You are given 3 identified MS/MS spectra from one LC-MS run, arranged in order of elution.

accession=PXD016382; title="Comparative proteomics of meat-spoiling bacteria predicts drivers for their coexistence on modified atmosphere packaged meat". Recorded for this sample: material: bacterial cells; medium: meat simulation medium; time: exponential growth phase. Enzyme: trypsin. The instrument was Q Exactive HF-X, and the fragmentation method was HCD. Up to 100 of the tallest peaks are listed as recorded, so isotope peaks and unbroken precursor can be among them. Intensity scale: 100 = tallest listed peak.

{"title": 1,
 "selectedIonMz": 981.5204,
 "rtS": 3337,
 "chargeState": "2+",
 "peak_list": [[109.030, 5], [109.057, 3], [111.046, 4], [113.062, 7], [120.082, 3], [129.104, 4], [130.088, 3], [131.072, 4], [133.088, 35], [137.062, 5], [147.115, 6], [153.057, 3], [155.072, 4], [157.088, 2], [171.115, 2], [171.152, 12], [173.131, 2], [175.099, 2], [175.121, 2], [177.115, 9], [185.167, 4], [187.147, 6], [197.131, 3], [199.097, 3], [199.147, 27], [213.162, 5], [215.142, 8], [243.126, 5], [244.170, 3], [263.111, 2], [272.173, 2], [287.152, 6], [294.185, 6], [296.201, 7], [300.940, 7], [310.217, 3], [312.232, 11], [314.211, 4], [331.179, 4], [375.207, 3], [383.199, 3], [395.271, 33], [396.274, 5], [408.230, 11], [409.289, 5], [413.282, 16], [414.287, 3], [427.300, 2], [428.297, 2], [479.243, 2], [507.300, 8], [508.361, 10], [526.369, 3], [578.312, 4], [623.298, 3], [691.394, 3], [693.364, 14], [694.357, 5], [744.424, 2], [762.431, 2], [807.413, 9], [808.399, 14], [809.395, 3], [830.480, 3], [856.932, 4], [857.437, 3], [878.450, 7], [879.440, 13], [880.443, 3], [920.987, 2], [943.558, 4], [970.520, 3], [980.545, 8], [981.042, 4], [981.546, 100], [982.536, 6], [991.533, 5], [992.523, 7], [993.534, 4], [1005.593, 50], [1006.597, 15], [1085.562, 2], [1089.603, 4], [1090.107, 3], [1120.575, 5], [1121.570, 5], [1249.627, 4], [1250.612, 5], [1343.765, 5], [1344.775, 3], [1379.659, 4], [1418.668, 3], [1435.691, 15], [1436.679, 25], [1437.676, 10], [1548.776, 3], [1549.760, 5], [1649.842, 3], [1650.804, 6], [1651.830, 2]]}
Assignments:
395.271: b4-H2O
199.147: b2
1436.679: y13
413.282: b4
693.364: y6
808.399: y7
879.440: y8
171.152: a2
408.230: y3
312.232: b3
508.361: b5-H2O
1437.676: y13 13C
507.300: y4
992.523: y9
296.201: int(VIT-H2O)
147.115: y1
294.185: y2
1650.804: y15
396.274: b4-H2O 13C
1549.760: y14
1121.570: y10
1250.612: y11
129.104: y1-H2O
314.211: int(VIT)
993.534: y9 13C
1379.659: y12
809.395: y7 13C
120.082: immonium F
1418.668: y13-H2O
970.520: b9
880.443: y8 13C
414.287: b4 13C
526.369: b5
130.088: y1-NH3
427.300: int(VITI)
1651.830: b16-NH3
Proposed peptide: VVITIGEEELAN[Deamidated]GEVNFK (high, 90%)
Order taken from the database: G13-E14

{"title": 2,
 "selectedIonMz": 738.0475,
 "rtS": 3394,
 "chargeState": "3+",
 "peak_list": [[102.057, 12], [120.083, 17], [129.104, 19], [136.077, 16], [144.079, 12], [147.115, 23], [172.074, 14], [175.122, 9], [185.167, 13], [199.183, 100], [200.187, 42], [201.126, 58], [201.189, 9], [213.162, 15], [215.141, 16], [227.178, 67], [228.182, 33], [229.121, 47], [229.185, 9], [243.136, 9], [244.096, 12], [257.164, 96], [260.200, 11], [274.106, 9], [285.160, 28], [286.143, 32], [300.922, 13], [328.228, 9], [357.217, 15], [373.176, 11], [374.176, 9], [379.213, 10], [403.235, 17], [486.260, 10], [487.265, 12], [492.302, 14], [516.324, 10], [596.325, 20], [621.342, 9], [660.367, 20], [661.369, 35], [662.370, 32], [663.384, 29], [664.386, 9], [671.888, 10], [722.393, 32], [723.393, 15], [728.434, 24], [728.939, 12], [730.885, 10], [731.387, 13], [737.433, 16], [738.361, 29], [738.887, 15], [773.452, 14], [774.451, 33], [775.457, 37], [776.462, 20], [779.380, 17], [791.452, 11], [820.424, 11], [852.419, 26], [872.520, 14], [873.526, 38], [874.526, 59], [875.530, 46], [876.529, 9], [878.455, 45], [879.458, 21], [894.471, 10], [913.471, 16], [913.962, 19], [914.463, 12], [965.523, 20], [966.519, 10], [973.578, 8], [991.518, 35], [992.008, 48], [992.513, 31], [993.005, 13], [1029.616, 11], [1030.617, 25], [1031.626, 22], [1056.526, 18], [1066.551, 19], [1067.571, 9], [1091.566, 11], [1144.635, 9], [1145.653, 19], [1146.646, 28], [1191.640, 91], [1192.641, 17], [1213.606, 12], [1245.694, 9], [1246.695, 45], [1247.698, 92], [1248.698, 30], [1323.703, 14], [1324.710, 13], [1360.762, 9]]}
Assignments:
201.126: a2
229.121: b2
286.143: b3
722.393: y6
965.523: y9
120.083: immonium F
136.077: immonium Y
913.471: y17++
723.393: y6 13C
492.302: y4
1323.703: y13
1324.710: y13 13C
731.387: y14++ 13C
102.057: immonium E
966.519: y9 13C
379.213: y3
730.885: y14++
621.342: y5
175.122: y1
Proposed peptide: VEGVYAMHGSLTSGVTELFGR as its M+2 isotope (very high, 99%)
Order taken from the database: V1-E2, Y5-M7, G9-T12, S13-V15, F19-G20

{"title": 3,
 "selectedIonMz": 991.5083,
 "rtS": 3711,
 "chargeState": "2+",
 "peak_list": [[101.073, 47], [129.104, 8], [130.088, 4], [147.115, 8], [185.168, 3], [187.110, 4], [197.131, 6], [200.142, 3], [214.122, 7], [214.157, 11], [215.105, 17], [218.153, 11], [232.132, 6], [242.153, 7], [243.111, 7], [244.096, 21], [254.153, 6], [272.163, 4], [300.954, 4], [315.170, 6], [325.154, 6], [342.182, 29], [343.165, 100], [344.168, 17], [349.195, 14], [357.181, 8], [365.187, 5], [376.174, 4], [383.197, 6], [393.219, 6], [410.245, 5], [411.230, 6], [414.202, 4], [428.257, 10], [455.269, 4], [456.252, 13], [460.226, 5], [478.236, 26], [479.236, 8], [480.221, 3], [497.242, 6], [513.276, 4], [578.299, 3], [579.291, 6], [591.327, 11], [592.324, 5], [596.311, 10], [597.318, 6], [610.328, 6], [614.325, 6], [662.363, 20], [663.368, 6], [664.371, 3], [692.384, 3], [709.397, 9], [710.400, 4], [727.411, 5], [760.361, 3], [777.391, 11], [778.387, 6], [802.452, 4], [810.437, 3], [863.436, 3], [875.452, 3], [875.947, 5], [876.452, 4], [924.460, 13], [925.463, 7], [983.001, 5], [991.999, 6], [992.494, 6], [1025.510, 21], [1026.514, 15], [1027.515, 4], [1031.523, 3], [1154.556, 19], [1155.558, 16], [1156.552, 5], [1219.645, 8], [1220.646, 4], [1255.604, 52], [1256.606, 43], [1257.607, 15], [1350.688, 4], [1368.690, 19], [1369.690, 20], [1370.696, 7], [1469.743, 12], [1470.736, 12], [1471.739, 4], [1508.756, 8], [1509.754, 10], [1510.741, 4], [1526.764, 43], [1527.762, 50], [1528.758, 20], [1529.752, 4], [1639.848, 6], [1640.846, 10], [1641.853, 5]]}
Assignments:
343.165: b3
1255.604: y11
1527.762: y14 13C
101.073: immonium Q
1256.606: y11 13C
1526.764: y14
478.236: y4
1025.510: y9
244.096: int(N[Deamidated]Q)
662.363: y6
1369.690: y12 13C
1528.758: y14 13C2
1368.690: y12
1154.556: y10
215.105: b2
344.168: b3 13C
1155.558: y10 13C
1257.607: y11 13C2
1026.514: y9 13C
349.195: y3
924.460: y8
456.252: b4
1470.736: y13 13C
1469.743: y13
214.157: int(QI-CO)
218.153: y2
591.327: y5
777.391: y7
428.257: a4
596.311: b6-H2O
1640.846: y15 13C
1509.754: y14-H2O 13C
709.397: b7-H2O
479.236: y4 13C
147.115: y1
1508.756: y14-H2O
129.104: y1-H2O
357.181: int(N[Deamidated]QI)
1370.696: y12 13C2
925.463: y8 13C
242.153: int(QI)
778.387: y7 13C
663.368: y6 13C
325.154: b3-H2O
1639.848: y15
614.325: b6
315.170: a3
597.318: b6-H2O 13C
254.153: int(IGT-H2O)
1641.853: y15 13C2
875.947: y16-NH3++
1156.552: y10 13C2
983.001: precursor-NH3++
727.411: b7
460.226: y4-H2O
1027.515: y9 13C2
272.163: int(IGT)
1350.688: y12-H2O
710.400: b7-H2O 13C
414.202: int(N[Deamidated]QIG)
513.276: b5
1471.739: y13 13C2
187.110: a2
876.452: y16-NH3++ 13C
1529.752: y14 13C3
130.088: y1-NH3
760.361: y7-NH3
664.371: y6 13C2
875.452: y16-H2O++
200.142: y2-H2O
Proposed peptide: VN[Deamidated]QIGTLTETFDAIEMAK (very high, 98%)
Order taken from the database: V1-N2